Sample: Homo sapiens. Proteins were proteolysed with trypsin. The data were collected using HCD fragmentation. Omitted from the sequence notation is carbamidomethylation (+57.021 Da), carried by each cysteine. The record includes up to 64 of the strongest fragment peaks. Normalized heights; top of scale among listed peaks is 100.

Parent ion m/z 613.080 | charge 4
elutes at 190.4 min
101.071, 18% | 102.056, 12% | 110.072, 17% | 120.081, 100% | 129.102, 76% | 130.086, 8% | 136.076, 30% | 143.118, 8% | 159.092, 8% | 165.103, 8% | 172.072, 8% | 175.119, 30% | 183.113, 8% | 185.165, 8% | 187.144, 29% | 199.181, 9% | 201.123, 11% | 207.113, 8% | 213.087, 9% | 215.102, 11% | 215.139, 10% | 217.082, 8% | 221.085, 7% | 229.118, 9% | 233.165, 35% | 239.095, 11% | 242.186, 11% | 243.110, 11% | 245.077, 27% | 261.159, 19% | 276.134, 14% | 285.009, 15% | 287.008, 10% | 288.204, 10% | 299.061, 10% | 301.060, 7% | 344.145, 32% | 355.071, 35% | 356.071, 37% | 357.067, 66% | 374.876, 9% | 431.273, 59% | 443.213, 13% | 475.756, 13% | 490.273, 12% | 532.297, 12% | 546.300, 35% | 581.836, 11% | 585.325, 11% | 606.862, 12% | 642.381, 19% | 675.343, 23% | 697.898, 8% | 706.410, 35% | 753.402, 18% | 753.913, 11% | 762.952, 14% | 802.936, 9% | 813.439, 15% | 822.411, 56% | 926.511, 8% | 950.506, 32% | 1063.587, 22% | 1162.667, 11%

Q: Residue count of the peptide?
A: A total of 22 residues.

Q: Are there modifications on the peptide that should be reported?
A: Yes, it carries deamidation on N18.

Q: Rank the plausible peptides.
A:
1. IFQTLNGAVDEVVLKFEN(deam)GKAR, near certain, 99%

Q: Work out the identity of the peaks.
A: 101.071: imm. Q; 102.056: imm. E; 120.081: imm. F; 175.119: y1+; 233.165: a2+; 243.110: internal NGA; 261.159: b2+; 344.145: internal VDE; 431.273: y4+; 443.213: internal VDEV; 475.756: y8++; 532.297: y9++; 546.300: y5+; 581.836: y10++; 675.343: y6+; 753.402: y13++; 802.936: y14++; 822.411: y7+; 926.511: b9-H2O+; 950.506: y8+; 1063.587: y9+; 1162.667: y10+